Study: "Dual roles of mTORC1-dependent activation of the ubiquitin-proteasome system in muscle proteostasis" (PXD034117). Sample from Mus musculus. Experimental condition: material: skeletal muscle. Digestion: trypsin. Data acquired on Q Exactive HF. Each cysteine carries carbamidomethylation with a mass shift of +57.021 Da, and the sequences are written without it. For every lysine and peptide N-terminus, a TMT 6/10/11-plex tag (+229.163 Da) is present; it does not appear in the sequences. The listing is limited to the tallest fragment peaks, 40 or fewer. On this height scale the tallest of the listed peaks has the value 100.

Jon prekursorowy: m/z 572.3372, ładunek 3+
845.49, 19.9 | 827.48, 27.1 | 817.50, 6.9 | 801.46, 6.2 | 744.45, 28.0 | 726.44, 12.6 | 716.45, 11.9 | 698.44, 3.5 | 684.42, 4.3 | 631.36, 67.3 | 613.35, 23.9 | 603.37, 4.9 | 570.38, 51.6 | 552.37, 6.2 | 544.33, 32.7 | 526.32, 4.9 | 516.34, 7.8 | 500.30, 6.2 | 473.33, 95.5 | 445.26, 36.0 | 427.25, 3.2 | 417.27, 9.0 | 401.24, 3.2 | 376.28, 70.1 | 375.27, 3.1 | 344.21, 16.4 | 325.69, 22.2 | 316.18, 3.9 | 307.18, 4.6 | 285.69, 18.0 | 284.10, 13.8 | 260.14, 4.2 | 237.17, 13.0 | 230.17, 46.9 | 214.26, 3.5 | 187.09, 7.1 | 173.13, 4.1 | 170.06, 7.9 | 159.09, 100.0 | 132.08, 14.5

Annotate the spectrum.
y1 +K 376.28; y2 +P 473.33; y2++ 237.17; y3 +P 570.38; y3++ 285.69; y4 +N 684.42; b1 +N 344.21; b2 +T 445.26; b3 +V 544.33; b4 +S 631.36; b5 +L 744.45; b6 +T 845.49; y3-H2O 552.37; b2-H2O 427.25; b3-H2O 526.32; b4-H2O 613.35; b5-H2O 726.44; b6-H2O 827.48; a2 417.27; a3 516.34; a4 603.37; a5 716.45; a6 817.50; immonium W 159.09; cleaved tag 230.17

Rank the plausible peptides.
NTVSLTWNPPK
Confidence: 99%

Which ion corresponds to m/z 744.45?
m/z 744.45 is due to b5, that is, the first 5 residues (NTVSL), charge 1+.

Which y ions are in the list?
y1, y2, y3 and y4.

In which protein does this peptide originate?
Titin (Ttn, A2ASS6), residues 18520 to 18530.